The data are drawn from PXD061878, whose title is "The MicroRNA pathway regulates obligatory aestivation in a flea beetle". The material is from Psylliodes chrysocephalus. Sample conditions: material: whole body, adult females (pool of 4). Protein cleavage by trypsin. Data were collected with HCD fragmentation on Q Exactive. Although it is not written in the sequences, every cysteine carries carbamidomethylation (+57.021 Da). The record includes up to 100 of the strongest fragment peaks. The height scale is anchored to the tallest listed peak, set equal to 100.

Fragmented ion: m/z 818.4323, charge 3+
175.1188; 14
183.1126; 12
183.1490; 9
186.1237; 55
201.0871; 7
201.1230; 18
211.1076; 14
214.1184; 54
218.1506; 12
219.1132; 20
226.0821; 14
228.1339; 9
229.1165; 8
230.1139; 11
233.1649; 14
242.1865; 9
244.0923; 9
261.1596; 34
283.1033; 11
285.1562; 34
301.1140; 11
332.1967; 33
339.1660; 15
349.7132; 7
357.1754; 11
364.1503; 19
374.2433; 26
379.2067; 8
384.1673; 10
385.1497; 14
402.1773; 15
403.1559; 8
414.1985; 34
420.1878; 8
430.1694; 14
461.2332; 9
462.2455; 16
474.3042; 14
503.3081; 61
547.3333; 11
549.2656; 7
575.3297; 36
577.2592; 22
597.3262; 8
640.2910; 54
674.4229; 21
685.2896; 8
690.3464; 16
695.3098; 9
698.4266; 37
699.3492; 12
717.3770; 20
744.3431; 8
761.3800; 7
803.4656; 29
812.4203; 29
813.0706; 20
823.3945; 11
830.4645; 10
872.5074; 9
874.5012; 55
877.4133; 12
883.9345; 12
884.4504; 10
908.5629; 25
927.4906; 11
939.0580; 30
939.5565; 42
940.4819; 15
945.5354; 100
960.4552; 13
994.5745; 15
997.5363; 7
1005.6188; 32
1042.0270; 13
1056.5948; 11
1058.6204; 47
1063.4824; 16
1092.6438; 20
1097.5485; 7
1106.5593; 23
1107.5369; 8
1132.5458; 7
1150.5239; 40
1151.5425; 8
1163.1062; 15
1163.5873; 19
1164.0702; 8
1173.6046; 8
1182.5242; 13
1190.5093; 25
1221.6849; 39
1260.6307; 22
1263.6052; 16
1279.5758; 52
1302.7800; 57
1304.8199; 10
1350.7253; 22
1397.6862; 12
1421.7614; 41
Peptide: KLETELQTLHSDLDE[Methyl]LLNEAK (confidence 40%)
Observed mass: 2452.275 Da
Marked peaks: {"812.4203": "b14^2", "1106.5593": "y19^2", "1260.6307": "y11", "201.1230": "y2-NH3", "690.3464": "y12-H2O^2", "1163.1062": "y20^2", "940.4819": "b16^2", "1042.0270": "y18^2", "883.9345": "b15^2", "218.1506": "y2", "1397.6862": "y12", "699.3492": "y12^2", "927.4906": "y8-H2O", "1056.5948": "b9", "830.4645": "y7", "461.2332": "y4", "242.1865": "b2", "597.3262": "b10^2", "1173.6046": "y10", "1097.5485": "y19-H2O^2"}